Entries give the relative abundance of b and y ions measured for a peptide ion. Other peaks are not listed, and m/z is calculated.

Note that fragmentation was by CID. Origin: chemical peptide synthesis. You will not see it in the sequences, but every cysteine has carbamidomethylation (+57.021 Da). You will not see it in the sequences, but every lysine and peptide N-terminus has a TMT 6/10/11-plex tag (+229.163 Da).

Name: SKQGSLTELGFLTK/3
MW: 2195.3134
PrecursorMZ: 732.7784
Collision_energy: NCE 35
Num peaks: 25
376.276 12 y1
401.763 2 b3 2+
430.274 2 b4 2+
473.790 9 b5 2+
477.323 32 y2
530.332 12 b6 2+
580.856 19 b7 2+
590.407 24 y3
645.377 100 b8 2+
674.460 4 b2
701.919 72 b9 2+
737.476 6 y4
794.497 46 y5
802.519 1 b3
803.964 45 b11 2+
859.540 3 b4
860.506 35 b12 2+
907.581 14 y6
911.030 11 b13 2+
940.567 2 y13 2+
946.572 1 b5
1036.624 4 y7
1059.656 2 b6
1137.672 4 y8
1289.747 2 b8

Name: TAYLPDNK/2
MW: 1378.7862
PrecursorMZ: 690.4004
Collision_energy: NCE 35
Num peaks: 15
331.218 11 b1
351.703 1 y4 2+
376.276 6 y1
402.255 17 b2
489.777 2 y6 2+
490.319 100 y2
565.318 45 b3
605.346 3 y3
678.402 62 b4
702.398 74 y4
815.482 22 y5
890.482 66 b6
978.546 16 y6
1004.525 3 b7
1049.583 14 y7

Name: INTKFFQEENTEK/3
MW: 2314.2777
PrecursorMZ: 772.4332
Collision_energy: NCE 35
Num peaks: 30
376.276 34 y1
457.297 1 b2
458.305 16 b4 2+
489.751 1 y6 2+
505.318 28 y2
531.839 32 b5 2+
605.373 60 b6 2+
606.366 46 y3
627.314 2 y8 2+
669.403 99 b7 2+
700.848 6 y9 2+
720.409 64 y4
733.924 100 b8 2+
798.445 78 b9 2+
849.452 34 y5
855.467 44 b10 2+
879.477 2 y10 2+
905.991 20 b11 2+
915.603 7 b4
970.512 22 b12 2+
978.494 29 y6
987.023 1 y12 2+
1062.671 16 b5
1106.553 11 y7
1209.740 10 b6
1253.621 8 y8
1337.798 4 b7
1400.690 1 y9
1466.841 2 b8
1595.883 1 b9

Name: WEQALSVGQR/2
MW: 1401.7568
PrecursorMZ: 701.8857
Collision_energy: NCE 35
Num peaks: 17
303.178 2 y2
360.199 10 y3
416.250 33 b1
459.267 9 y4
545.292 72 b2
546.299 40 y5
659.383 28 y6
673.351 39 b3
730.421 29 y7
744.388 56 b4
857.472 59 b5
858.479 100 y8
944.504 47 b6
987.522 81 y9
1043.572 22 b7
1100.594 21 b8
1228.652 27 b9

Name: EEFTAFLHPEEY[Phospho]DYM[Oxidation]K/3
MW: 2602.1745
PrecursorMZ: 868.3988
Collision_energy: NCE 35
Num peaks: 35
343.691 2 y3 2+
359.213 4 b1
376.276 18 y1
488.255 7 b2
523.311 6 y2
587.240 1 y6 2+
602.814 52 b8 2+
635.324 4 b3
651.762 8 y7 2+
686.374 27 y3
700.288 70 y8 2+
715.861 13 b10 2+
736.371 13 b4
768.818 11 y9 2+
780.383 18 b11 2+
801.401 10 y4
807.409 29 b5
825.360 10 y10 2+
898.894 3 y11 2+
901.897 5 b12 2+
934.412 3 y12 2+
954.477 51 b6
959.411 47 b13 2+
984.936 2 y13 2+
1040.943 8 b14 2+
1044.431 13 y5
1058.470 6 y14 2+
1067.561 100 b7
1114.460 9 b15 2+
1122.992 2 y15 2+
1173.474 7 y6
1204.620 58 b8
1301.673 5 b9
1302.516 4 y7
1399.569 47 y8

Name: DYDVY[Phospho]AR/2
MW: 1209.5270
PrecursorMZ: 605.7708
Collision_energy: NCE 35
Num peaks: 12
175.119 3 y1
246.156 2 y2
345.197 24 b1
489.186 6 y3
508.260 15 b2
588.254 87 y4
623.287 100 b3
703.281 9 y5
722.356 26 b4
866.344 27 y6
965.385 16 b5
1036.423 17 b6

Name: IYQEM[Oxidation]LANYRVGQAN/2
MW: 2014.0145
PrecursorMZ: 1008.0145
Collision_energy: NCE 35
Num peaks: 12
343.254 25 b1
506.318 25 b2
634.376 25 b3
763.419 75 b4
764.395 50 b10 2+
906.469 75 b13 2+
910.454 100 b5
921.454 25 y8
941.988 100 b14 2+
1094.575 25 b7
1208.618 25 b8
1672.775 25 y14

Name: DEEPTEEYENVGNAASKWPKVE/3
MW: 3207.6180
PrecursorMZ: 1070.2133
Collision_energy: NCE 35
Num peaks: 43
345.197 14 b1
444.263 1 y5 2+
474.240 20 b2
603.282 55 b3
604.387 25 y3
622.892 4 y6 2+
666.408 14 y7 2+
700.335 10 b4
701.440 100 y4
737.445 16 y9 2+
794.467 5 y10 2+
801.383 13 b5
822.977 36 y11 2+
872.512 18 y12 2+
887.519 48 y5
929.533 13 y13 2+
930.425 53 b6
994.054 16 y14 2+
1059.468 19 b7
1140.107 18 y16 2+
1161.561 52 b17 2+
1204.629 16 y17 2+
1222.531 14 b8
1244.777 11 y6
1255.152 65 y18 2+
1303.679 69 y19 2+
1331.809 19 y7
1351.574 24 b9
1368.200 14 y20 2+
1402.846 14 y8
1432.721 12 y21 2+
1465.617 12 b10
1473.883 7 y9
1481.755 8 b20 2+
1564.685 13 b11
1587.926 4 y10
1621.707 2 b12
1644.947 14 y11
1735.750 4 b13
1744.016 1 y12
1806.787 4 b14
1877.824 4 b15
1964.856 2 b16

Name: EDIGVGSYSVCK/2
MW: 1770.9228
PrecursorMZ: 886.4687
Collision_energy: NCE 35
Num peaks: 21
359.213 19 b1
376.276 19 y1
474.240 100 b2
536.306 34 y2
564.800 1 y8 2+
587.324 23 b3
635.375 11 y3
644.345 35 b4
722.407 26 y4
743.414 46 b5
800.435 18 b6
972.502 17 y6
1029.524 76 y7
1050.531 10 b8
1128.592 14 y8
1137.562 11 b9
1185.614 61 y9
1236.631 10 b10
1298.698 63 y10
1396.662 10 b11
1413.724 19 y11

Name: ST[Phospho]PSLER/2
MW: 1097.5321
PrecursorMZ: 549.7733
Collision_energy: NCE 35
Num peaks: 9
175.119 3 y1
304.162 2 y2
317.202 1 b1
417.246 3 y3
498.216 24 b2
504.278 1 y4
601.330 100 y5
682.301 3 b4
924.428 4 b6

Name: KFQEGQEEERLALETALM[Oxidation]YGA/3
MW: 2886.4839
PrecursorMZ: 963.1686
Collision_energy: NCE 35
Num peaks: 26
310.140 1 y3
457.175 2 y4
496.302 2 b4 2+
570.259 1 y5
588.843 1 b6 2+
653.364 4 b7 2+
717.885 3 b8 2+
734.497 1 b2
742.344 2 y7
782.406 4 b9 2+
856.414 1 y15 2+
860.457 100 b10 2+
862.555 2 b3
871.387 2 y8
916.999 3 b11 2+
952.518 4 b12 2+
984.471 1 y9
991.598 2 b4
1009.060 19 b13 2+
1073.581 17 b14 2+
1124.105 15 b15 2+
1151.039 7 y20 2+
1159.623 35 b16 2+
1168.592 1 y11
1216.165 44 b17 2+
1289.683 33 b18 2+

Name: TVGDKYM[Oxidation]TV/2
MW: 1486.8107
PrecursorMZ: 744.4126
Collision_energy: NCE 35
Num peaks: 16
331.218 10 b1
430.286 11 b2
480.300 13 b5 2+
487.308 2 b3
529.773 2 y7 2+
561.832 24 b6 2+
602.335 100 b4
635.349 38 b7 2+
685.873 28 b8 2+
886.491 55 y5
959.593 3 b5
1001.518 3 y6
1058.539 14 y7
1122.656 3 b6
1157.607 9 y8
1269.691 4 b7

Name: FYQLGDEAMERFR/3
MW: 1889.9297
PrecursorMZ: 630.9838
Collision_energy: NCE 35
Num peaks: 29
239.648 18 y3 2+
304.169 2 y4 2+
322.187 11 y2
369.689 5 y5 2+
377.239 12 b1
405.208 56 y6 2+
469.729 100 y7 2+
478.288 6 y3
527.243 8 y8 2+
540.302 21 b2
555.753 8 y9 2+
607.331 9 y4
612.296 15 y10 2+
668.361 48 b3
676.325 4 y11 2+
738.372 6 y5
757.856 24 y12 2+
781.445 18 b4
785.382 27 b11 2+
809.409 5 y6
838.466 13 b5
858.916 16 b12 2+
938.451 6 y7
953.493 72 b6
1082.536 14 b7
1110.500 2 y9
1153.573 4 b8
1284.613 1 b9
1413.656 6 b10